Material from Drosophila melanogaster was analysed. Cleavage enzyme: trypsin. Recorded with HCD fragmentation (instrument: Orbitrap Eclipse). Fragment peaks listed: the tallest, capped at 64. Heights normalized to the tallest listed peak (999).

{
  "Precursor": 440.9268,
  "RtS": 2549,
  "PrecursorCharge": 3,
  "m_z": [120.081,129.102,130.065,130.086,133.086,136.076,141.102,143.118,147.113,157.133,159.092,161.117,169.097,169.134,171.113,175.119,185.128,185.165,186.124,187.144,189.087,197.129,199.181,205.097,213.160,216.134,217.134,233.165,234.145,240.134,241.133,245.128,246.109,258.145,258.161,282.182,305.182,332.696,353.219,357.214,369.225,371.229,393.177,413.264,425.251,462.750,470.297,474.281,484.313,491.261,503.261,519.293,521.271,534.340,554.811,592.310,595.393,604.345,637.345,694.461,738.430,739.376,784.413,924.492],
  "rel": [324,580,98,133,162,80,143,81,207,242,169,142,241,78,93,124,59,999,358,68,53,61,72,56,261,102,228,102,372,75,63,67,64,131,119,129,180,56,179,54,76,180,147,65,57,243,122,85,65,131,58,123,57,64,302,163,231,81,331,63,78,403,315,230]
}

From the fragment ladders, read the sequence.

In neutral form, the 3+ precursor at m/z 440.9268 has a mass of 1319.759 Da.

From the C-terminus, the y series, with water plus one proton (19.018) as its origin:
y1 147.113: +128.095 = K
y2 234.145: +87.032 = S
y3 305.182: +71.037 = A
y4 491.261: +186.079 = W
y5 592.310: +101.049 = T
y6 739.376: +147.066 = F
y7 924.492: +185.116 = K(+57.02)
Spacing between the final y ion and MH+: 396.27 = residues not identified by this step

That gives (396.27 Da)K(cam)FTWASK; these steps do not settle the rest.

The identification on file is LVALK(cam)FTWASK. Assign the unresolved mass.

- LVAL: calculated 396.274, observed 396.27
Calculated mass 1319.760 Da; observed 1319.759 Da.

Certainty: 0.90
Matched peaks: 120.08: Imm-F, 129.10: y1-18, 130.09: y1-17, 143.12: int(VA-28), 147.11: y1, 157.13: int(AL-28), 159.09: Imm-W, 171.11: int(VA), 185.13: int(AL), 185.17: a2, 213.16: b2, 216.13: y2-18, 234.15: y2, 305.18: y3, 462.75: y7^2+, 491.26: y4, 519.29: y8^2+, 554.81: y9^2+, 592.31: y5, 604.35: y10^2+, 739.38: y6, 924.49: y7